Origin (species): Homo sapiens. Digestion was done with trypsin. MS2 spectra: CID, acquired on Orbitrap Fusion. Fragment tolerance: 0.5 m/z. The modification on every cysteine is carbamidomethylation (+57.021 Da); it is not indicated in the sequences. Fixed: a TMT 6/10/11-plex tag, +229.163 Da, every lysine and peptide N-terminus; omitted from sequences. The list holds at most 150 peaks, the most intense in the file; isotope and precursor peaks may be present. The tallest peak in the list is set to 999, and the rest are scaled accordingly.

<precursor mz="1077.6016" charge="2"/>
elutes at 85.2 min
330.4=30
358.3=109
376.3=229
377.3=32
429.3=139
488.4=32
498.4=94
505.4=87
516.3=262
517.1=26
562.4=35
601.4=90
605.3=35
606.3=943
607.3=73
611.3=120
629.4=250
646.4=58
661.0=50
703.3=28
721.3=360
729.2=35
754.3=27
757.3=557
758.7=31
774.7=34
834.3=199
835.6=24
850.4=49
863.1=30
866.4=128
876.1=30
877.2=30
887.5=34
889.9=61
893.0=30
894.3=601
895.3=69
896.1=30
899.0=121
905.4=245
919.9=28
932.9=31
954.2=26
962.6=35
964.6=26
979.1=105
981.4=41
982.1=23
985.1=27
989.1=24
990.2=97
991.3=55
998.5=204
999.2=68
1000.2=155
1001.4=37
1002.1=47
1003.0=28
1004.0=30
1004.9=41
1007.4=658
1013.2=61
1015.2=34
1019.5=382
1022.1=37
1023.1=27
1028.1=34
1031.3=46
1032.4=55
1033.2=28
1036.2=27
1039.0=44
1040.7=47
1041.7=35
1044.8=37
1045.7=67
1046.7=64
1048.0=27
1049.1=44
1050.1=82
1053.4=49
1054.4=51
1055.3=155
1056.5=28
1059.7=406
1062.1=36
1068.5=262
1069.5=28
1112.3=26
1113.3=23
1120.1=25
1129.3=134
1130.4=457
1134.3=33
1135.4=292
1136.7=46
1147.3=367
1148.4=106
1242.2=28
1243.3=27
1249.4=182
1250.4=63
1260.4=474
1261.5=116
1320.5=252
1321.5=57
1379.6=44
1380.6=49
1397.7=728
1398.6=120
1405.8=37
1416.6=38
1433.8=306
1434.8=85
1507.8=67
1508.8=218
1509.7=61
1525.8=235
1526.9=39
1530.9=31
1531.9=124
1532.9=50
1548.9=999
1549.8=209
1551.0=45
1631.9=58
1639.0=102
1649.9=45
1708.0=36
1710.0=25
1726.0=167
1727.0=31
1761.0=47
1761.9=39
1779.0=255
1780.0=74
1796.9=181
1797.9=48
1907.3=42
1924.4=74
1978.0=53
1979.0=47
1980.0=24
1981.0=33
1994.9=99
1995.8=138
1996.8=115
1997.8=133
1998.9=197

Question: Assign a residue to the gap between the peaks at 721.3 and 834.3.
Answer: Measured gap 113.0 versus residue mass 113.1: a match to leucine or isoleucine (L/I).

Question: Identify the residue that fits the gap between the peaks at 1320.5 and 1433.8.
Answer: The gap is 113.3, which matches leucine or isoleucine (L/I), residue mass 113.1.

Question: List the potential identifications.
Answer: QASIQHIQNAIDTEK 0.99

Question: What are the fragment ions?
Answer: y1 = 376.3, y2 = 505.4, y3 = 606.3, y4 = 721.3, y5 = 834.3, y6 = 905.4, y7 = 1019.5, y8 = 1147.3, y9 = 1260.4, y10 = 1397.7, y11 = 1525.8, y12 = 1639.0, y13 = 1726.0, y14 = 1796.9, y14(2+) = 899.0, b1 = 358.3, b2 = 429.3, b3 = 516.3, b4 = 629.4, b5 = 757.3, b6 = 894.3, b7 = 1007.4, b8 = 1135.4, b9 = 1249.4, b10 = 1320.5, b11 = 1433.8, b12 = 1548.9, b13 = 1649.9, y4-H2O = 703.3, y6-H2O = 887.5, y7-H2O = 1001.4, y10-H2O = 1379.6, y10-NH3 = 1380.6, y11-NH3 = 1508.8, b3-H2O = 498.4, b4-H2O = 611.3, b11-NH3 = 1416.6, b12-H2O = 1530.9, b12-NH3 = 1531.9, b13-H2O = 1631.9, a4 = 601.4, a6 = 866.4, b14 or y14-H2O = 1779.0, precursor-H2O(2+) = 1068.5, y1 M+1 = 377.3, y3 M+1 = 607.3, b6 M+1 = 895.3, y8 M+1 = 1148.4, b9 M+1 = 1250.4, y9 M+1 = 1261.5, b10 M+1 = 1321.5, y10 M+1 = 1398.6, b11 M+1 = 1434.8, y11-NH3 M+1 = 1509.7, y11 M+1 = 1526.9, b12-NH3 M+1 = 1532.9, b12 M+1 = 1549.8, y13 M+1 = 1727.0, y14 M+1 = 1797.9